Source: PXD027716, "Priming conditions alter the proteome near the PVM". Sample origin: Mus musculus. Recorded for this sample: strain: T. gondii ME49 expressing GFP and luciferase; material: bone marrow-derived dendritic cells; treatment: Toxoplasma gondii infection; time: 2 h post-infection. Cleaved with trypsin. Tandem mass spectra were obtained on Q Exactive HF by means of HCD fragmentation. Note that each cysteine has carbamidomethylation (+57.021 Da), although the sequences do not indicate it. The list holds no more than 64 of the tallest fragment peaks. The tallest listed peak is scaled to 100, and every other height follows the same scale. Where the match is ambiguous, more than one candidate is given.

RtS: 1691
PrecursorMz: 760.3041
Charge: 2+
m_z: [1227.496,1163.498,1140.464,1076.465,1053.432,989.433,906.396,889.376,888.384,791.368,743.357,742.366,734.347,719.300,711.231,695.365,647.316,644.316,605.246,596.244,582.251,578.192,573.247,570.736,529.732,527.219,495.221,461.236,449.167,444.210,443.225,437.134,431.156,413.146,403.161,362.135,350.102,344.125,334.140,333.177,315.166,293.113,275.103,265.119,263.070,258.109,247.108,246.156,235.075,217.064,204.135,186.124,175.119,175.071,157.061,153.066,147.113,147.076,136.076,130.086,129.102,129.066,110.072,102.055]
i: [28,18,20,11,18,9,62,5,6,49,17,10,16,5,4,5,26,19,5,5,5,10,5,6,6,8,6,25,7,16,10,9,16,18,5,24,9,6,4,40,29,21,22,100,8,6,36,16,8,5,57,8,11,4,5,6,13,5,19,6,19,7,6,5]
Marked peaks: a1 = 102.06, y1-H2O = 129.10, y1-NH3 = 130.09, Y immonium = 136.08, internal SS-CO = 147.08, y1 = 147.11, internal SS-H2O = 157.06, internal SS = 175.07, y2-H2O = 186.12, y2 = 204.14, internal SM[Oxidation]-H2O = 217.06, internal SM[Oxidation] = 235.08, internal QE = 258.11, internal M[Oxidation]D = 263.07, a2 = 265.12, b2-H2O = 275.10, b2 = 293.11, y3-H2O = 315.17, y3 = 333.18, internal SM[Oxidation]D = 350.10, b3-H2O = 362.14, internal SSM[Oxidation]D = 437.13, y4-H2O = 443.23, y4-NH3 = 444.21, b4-H2O = 449.17, y4 = 461.24, y9-CH4SO^2 = 495.22, y9^2 = 527.22, y10^2 = 570.74, y11-H2O^2 = 605.25, y5 = 647.32, b6-H2O = 711.23, y6 = 734.35, y7 = 791.37, y8-H2O = 888.38, y8-NH3 = 889.38, y8 = 906.40, y9-CH4SO = 989.43, y9 = 1053.43, y10-CH4SO = 1076.47, y10 = 1140.46, y11-CH4SO = 1163.50, y11 = 1227.50
Peptide call: EYSSM[Oxidation]DGSWQEGK
Confidence: confident
Chemical formula: C63H90N16O26S | Monoisotopic mass: 1518.5933 Da | Precursor error: +0.2 ppm | Protein's organism: Mus musculus | Observed mass: 1518.594 Da | Order not fixed by the main ion series: E1-Y2